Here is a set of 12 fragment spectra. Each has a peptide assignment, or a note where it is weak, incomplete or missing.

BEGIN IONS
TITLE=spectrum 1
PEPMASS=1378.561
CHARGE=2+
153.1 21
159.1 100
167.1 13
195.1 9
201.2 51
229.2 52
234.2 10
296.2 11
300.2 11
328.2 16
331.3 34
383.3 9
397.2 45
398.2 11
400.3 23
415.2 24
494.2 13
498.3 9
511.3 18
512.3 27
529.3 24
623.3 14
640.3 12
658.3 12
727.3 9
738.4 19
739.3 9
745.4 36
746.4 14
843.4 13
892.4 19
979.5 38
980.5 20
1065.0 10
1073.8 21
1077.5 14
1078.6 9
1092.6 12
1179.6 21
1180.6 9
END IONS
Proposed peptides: {"DLWPMVS(ph)PEDTQSLSFSEES(ph)PSK": "90%", "DLWPMVSPEDT(ph)QSLSFSEES(ph)PSK": "5%"}
The peaks do not settle the modification site.
Peak labels (top candidate):
234.2 y2
331.3 y3
498.3 y4
843.4 y7
1077.5 y9
229.2 b2
415.2 b3
512.3 b4
400.3 y4-H3PO4
529.3 y5-H3PO4
658.3 y6-H3PO4
738.4 y6-H2O
745.4 y7-H3PO4
892.4 y8-H3PO4
979.5 y9-H3PO4
1092.6 y10-H3PO4
1179.6 y11-H3PO4
397.2 b3-H2O
494.2 b4-H2O
201.2 a2
159.1 W immonium
398.2 b3-H2O isotope
739.3 y6-H2O isotope
746.4 y7-H3PO4 isotope
980.5 y9-H3PO4 isotope
1078.6 y9 isotope
1180.6 y11-H3PO4 isotope

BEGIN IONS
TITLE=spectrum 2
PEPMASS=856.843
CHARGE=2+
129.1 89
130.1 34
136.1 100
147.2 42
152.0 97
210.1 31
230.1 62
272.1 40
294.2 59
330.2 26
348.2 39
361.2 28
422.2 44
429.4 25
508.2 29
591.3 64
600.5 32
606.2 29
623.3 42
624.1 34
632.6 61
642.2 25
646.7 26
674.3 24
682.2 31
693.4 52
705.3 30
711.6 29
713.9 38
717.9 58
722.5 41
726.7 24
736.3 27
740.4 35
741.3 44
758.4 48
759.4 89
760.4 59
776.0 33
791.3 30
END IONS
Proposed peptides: {"TST(ph)PVRS(ph)PGGSTMM(ox)K": "40%", "TST(ph)PVRSPGGST(ph)MM(ox)K": "15%", "TST(ph)PVRSPGGS(ph)TMM(ox)K": "15%", "TS(ph)TPVRS(ph)PGGSTMM(ox)K": "5%"}
The peaks do not settle the modification site.
Peak labels (top candidate):
147.2 y1
294.2 y2
722.5 b6
129.1 y1-H2O
508.2 y4-H2O
272.1 b3-H3PO4
705.3 b6-NH3
791.3 b7-H3PO4

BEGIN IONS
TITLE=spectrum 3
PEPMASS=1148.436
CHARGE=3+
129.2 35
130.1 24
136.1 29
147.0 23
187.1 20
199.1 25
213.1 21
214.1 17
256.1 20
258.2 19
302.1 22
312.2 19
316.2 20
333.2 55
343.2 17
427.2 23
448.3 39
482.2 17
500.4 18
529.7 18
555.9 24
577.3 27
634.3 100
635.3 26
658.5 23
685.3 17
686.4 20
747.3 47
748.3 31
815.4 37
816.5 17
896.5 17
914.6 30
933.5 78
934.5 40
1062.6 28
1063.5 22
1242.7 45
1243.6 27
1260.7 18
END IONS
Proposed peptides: no confident match

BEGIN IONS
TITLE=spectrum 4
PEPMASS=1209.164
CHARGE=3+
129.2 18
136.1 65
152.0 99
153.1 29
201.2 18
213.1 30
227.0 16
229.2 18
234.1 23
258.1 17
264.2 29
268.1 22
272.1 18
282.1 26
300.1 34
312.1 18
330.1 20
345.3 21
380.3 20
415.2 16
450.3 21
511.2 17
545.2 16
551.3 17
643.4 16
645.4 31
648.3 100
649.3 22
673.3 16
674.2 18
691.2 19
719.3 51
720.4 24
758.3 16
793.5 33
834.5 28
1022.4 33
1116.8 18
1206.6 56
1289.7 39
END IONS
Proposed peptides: none found

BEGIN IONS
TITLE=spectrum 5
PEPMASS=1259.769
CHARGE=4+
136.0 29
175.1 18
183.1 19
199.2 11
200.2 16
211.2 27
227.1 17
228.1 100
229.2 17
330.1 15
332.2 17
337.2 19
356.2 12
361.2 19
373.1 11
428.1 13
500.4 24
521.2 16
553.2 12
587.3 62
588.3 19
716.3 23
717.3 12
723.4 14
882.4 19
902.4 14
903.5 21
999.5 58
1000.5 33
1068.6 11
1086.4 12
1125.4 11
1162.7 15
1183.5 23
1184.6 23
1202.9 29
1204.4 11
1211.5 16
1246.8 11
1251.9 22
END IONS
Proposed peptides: not identified

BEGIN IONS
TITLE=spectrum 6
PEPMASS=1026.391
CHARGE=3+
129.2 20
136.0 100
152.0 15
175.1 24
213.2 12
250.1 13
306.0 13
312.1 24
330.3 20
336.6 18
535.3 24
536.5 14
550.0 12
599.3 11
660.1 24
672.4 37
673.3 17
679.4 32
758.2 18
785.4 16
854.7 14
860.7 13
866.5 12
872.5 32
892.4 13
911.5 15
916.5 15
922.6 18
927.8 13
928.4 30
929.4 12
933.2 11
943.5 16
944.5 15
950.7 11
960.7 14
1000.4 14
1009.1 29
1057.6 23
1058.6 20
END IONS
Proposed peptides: unknown

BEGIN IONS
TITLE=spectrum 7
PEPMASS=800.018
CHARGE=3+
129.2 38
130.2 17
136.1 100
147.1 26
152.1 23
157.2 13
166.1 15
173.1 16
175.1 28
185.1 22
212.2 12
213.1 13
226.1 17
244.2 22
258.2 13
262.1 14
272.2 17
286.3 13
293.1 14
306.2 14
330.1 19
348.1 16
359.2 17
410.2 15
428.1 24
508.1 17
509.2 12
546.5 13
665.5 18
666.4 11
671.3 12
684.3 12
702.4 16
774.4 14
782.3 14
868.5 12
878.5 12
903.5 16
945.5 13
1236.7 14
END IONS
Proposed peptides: unidentified

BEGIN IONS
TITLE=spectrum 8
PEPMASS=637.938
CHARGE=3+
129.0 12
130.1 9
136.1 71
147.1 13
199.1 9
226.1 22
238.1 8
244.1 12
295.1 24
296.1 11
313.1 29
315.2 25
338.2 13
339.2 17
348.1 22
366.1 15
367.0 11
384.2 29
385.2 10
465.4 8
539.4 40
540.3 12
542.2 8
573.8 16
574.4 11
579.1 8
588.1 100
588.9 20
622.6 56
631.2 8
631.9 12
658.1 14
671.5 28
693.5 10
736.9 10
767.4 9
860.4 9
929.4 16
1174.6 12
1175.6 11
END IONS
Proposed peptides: {"ENSAAPS(ph)PGRPQSAS(ph)PAK": "80%", "ENS(ph)AAPSPGRPQSAS(ph)PAK": "10%", "ENSAAPS(ph)PGRPQS(ph)ASPAK": "5%"}
The peaks do not settle the modification site.
Peak labels (top candidate):
147.1 y1
315.2 y3
244.1 b2
129.0 y1-H2O
465.4 y4-NH3
767.4 y8-H3PO4
579.1 y11-H2O 2+
622.6 y12-H3PO4 2+
226.1 b2-H2O
313.1 b3-H2O
1174.6 b12-H3PO4
631.2 b13-H3PO4 2+
539.4 y11-H3PO4 2+ or y10 2+
542.2 y6-H3PO4 or a6
588.1 b12-H3PO4 2+ or y11 2+

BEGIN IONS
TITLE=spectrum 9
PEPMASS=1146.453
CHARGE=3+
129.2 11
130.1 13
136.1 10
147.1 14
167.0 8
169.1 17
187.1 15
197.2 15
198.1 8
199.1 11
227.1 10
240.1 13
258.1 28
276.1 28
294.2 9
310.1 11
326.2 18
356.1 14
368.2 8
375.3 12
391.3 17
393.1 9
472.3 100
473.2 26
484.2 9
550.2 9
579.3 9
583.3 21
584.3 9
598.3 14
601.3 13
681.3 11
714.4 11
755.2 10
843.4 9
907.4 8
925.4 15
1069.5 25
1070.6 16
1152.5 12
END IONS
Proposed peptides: none found

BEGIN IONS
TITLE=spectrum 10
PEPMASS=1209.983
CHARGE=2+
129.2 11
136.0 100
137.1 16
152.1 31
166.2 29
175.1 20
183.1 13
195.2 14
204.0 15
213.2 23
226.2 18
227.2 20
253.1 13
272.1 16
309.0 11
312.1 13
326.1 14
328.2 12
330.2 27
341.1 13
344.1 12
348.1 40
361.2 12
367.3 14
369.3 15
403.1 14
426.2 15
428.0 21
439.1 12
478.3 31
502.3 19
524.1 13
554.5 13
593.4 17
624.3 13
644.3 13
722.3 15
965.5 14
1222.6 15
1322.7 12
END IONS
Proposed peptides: no confident match

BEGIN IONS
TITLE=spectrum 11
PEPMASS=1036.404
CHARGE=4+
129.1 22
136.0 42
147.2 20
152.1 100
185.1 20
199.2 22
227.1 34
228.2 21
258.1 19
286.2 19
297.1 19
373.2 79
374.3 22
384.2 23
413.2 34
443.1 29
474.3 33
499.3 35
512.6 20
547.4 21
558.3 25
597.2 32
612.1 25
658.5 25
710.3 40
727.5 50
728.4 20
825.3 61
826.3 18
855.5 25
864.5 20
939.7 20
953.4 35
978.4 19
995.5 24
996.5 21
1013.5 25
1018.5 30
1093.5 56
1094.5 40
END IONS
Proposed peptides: unknown

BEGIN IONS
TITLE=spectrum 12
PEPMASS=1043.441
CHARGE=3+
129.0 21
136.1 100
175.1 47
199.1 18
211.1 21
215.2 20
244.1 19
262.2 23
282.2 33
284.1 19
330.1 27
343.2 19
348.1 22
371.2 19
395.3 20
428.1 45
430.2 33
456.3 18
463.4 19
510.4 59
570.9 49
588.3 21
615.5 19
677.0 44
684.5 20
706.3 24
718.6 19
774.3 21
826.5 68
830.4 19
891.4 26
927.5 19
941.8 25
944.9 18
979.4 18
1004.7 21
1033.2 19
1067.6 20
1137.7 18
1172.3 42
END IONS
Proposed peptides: unknown

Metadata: This one is from Mus musculus. Which instrument? Orbitrap Fusion Lumos. Fragment m/z values are accurate only to about 0.5.